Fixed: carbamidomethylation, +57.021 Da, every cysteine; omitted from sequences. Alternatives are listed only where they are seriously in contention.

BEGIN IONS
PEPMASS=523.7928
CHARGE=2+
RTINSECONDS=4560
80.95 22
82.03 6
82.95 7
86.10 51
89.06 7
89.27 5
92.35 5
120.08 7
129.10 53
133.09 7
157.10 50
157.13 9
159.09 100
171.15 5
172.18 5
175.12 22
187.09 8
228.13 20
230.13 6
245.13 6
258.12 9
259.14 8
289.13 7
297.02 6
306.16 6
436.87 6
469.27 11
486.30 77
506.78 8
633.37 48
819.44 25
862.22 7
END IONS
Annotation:
86.10 → imm L/I
120.08 → imm F
129.10 → a1
157.10 → b1
159.09 → imm W
175.12 → y1
228.13 → b2
245.13 → internal-FP
258.12 → internal-AW
259.14 → y2-NH3
469.27 → y4-NH3
486.30 → y4
633.37 → y5
819.44 → y6
Putative IDs:
1. [Carbamyl]-LAWFPLTR | secure
Chemical formula: C51H75N13O11; Error: +0.1 ppm; Species: Homo sapiens; Neutral mass: 1045.571 Da

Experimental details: The specimen is from Homo sapiens. The protein sample was treated with trypsin for digestion. Fragment ions were generated by HCD.